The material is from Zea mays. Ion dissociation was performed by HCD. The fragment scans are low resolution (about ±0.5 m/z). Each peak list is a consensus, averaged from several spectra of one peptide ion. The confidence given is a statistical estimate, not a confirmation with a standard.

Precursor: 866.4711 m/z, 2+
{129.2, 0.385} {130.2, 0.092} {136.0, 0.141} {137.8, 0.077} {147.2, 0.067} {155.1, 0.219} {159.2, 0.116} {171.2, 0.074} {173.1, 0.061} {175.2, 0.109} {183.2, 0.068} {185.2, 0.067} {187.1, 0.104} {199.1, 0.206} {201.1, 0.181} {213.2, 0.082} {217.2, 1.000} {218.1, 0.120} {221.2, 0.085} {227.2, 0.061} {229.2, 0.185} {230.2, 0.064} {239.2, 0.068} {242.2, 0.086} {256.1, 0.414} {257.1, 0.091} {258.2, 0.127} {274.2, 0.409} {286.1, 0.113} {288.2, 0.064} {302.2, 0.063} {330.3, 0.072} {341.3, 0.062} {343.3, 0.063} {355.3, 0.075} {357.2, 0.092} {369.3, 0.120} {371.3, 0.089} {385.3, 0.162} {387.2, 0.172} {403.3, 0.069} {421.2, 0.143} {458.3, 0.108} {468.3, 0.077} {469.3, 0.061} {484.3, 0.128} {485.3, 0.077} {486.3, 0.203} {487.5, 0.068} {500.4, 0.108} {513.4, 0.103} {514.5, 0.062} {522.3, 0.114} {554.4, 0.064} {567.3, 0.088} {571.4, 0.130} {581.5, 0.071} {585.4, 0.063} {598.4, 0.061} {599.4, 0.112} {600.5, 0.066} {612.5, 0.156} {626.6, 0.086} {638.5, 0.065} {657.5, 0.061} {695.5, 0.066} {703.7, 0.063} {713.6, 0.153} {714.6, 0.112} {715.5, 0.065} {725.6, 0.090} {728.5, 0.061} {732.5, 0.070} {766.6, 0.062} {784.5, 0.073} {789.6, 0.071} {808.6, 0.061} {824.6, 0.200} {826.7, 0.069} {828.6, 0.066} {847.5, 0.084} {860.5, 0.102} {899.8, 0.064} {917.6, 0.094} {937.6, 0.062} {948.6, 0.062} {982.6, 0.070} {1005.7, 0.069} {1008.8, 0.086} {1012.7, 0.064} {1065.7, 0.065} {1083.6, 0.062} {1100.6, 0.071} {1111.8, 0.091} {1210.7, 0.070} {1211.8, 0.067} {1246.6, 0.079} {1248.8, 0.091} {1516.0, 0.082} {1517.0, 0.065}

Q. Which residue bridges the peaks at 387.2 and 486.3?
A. The residue matching the gap of 99.1 is valine (V), residue mass 99.1.

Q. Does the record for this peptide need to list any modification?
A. Negative.

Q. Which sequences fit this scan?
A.
* VETGVIKPGMVVTFGPT: 0.99

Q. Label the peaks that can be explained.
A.
129.2,y3-NH3++
199.1,y2-H2O
201.1,a2
217.2,y2
229.2,b2
256.1,y3-H2O
274.2,y3
302.2,a3
330.3,b3
369.3,b4-H2O
387.2,b4
403.3,y4-H2O
421.2,y4
458.3,a5
468.3,b5-H2O
486.3,b5
487.5,b5 13C
522.3,y5
567.3,y11++
571.4,a6
581.5,b6-H2O
599.4,b6
824.6,b8
1005.7,y10
1012.7,b10
1111.8,b11
1210.7,b12
1211.8,b12 13C
1516.0,b15
1517.0,b15 13C

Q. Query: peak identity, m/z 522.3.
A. Peak m/z 522.3 -> y5: the last 5 residues (TFGPT), charge 1+.

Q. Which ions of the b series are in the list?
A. b2, b3, b4, b5, b6, b8, b10, b11, b12 and b15.

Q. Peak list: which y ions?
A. y2, y3, y4, y5, y10 and y11.

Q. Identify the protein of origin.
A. Elongation factor 1-alpha (EF1A, Q41803), residues 255 to 271.